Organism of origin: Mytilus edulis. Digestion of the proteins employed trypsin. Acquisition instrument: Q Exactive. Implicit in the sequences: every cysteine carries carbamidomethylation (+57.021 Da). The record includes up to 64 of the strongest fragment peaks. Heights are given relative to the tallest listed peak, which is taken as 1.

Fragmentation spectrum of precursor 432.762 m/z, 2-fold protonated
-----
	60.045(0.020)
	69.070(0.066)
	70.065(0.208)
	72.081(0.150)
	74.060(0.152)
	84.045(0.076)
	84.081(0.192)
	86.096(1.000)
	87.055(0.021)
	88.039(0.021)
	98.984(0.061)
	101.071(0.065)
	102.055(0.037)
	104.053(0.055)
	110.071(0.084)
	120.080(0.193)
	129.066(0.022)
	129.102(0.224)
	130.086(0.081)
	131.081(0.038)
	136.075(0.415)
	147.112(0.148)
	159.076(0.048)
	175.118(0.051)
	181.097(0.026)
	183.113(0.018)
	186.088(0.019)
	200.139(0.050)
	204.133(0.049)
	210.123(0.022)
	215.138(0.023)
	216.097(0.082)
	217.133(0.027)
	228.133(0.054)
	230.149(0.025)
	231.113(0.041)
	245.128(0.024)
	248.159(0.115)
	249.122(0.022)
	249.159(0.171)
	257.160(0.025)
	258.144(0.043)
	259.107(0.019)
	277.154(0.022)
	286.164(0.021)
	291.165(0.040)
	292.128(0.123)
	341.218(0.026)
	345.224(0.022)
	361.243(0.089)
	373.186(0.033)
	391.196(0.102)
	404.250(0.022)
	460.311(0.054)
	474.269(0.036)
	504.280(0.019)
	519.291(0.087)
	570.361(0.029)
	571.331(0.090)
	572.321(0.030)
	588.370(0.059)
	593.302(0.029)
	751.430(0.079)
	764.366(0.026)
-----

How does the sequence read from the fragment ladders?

Neutral precursor mass: 863.509 Da, from m/z 432.762 at charge 2+.

y fragments, read from the C-terminus, starting with one water and one proton (19.018):
y1 147.112: +128.094 = K
y2 248.159: +101.047 = T
y3 361.243: +113.084 = L/I
y4 460.311: +99.068 = V
y5 588.370: +128.059 = Q
y6 751.430: +163.060 = Y
Spacing between the final y ion and MH+: 113.09 = L/I

b series read N-terminus first; origin at a proton (1.007):
b2 277.154: +276.147 = possibly L/I + Y
b4 504.280: +227.126 = possibly A + R, or L/I + N, or Q + V
Last b ion to whole peptide (MH+, less water): 342.23 = a gap of unknown composition

Match: IYQVITK, calculated mass 863.512 Da. The masses do not tell L from I, so that choice is not read from the ladders.

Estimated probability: 99%
Assignments: 72.081 immonium V, 74.060 immonium T, 84.045 immonium Q-NH3, 84.081 immonium K-NH3, 86.096 immonium L/I, 101.071 immonium Q, 129.102 y1-H2O, 130.086 y1-NH3, 136.075 immonium Y, 147.112 y1, 200.139 internal-QV-CO, 215.138 internal-IT, 228.133 internal-QV, 230.149 y2-H2O, 248.159 y2, 249.159 a2, 277.154 b2, 292.128 internal-YQ, 341.218 internal-QVI, 361.243 y3, 391.196 internal-YQV, 460.311 y4, 504.280 b4, 570.361 y5-H2O, 588.370 y5, 751.430 y6